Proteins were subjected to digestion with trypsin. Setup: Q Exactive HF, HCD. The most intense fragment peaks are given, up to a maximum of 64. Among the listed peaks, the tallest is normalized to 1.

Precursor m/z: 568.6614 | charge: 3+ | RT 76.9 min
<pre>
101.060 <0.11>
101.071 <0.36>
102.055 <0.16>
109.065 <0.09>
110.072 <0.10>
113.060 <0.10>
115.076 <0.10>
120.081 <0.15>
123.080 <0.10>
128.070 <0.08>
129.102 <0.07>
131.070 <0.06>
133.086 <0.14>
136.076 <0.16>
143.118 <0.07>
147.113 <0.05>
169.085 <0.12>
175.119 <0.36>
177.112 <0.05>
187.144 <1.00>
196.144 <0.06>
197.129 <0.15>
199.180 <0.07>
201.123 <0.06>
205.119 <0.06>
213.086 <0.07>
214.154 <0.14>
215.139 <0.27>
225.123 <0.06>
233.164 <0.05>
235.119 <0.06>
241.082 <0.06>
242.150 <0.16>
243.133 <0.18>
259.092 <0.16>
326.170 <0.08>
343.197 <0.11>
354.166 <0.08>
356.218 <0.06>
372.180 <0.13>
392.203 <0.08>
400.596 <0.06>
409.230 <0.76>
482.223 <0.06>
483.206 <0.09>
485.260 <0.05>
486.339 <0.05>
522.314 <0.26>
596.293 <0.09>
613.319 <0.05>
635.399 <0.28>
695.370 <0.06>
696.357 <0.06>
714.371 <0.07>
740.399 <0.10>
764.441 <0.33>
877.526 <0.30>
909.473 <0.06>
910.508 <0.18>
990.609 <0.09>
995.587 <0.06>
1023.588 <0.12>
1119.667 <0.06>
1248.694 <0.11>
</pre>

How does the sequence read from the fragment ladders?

Neutral mass 1702.962 Da (precursor m/z 568.6614, 3+).

y series, C-terminal end first, starting from the mass of water plus a proton (19.018):
y1 175.119: +156.101 = R
y3 409.230: +234.111 = a gap (could be A + Y, or F + S, or H + P, in either order)
y4 522.314: +113.084 = L/I
y5 635.399: +113.085 = L/I
y6 764.441: +129.042 = E
y7 877.526: +113.085 = L/I
y8 990.609: +113.083 = L/I
y10 1248.694: +258.085 = maybe E + E
From the final y ion to the full peptide (MH+): 455.28 = a gap, left open

For the b series, read from the N-terminus and start from a proton (1.007):
b2 215.139: +214.132 = a gap (could be L/I + T, in either order)
b3 343.197: +128.058 = Q
b ion 714.371: +371.174 = a gap, left open

Between the cleavages of b 343.197 and y 1248.694, by the precursor mass: 113.09 = L/I

These steps get as far as <214.132>QL<258.085>LLELL<234.111>R, leaving the gaps open. L = Leu or Ile.

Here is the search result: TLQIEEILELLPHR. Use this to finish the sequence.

214.132: TL, 214.132 by calculation
258.085: EE, 258.085 by calculation
234.111: PH, 234.112 by calculation
The peptide's calculated mass is 1702.962 Da.

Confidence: confident
Ion assignments: {"175.119": "y1", "409.230": "y3", "205.119": "y3^2+", "522.314": "y4", "635.399": "y5", "764.441": "y6", "877.526": "y7", "990.609": "y8", "1248.694": "y10", "215.139": "b2", "343.197": "b3", "714.371": "b6", "392.203": "y3-17", "197.129": "b2-18", "326.170": "b3-17", "696.357": "b6-18", "187.144": "a2", "214.154": "int. LQ-28", "225.123": "int. IE-18", "235.119": "int. PH", "241.082": "int. EE-18", "242.150": "int. LQ", "243.133": "int. IE", "259.092": "int. EE", "354.166": "int. IEE-18", "356.218": "int. EIL", "372.180": "int. IEE", "485.260": "int. IEEI", "101.071": "immonium Q", "102.055": "immonium E", "110.072": "immonium H"}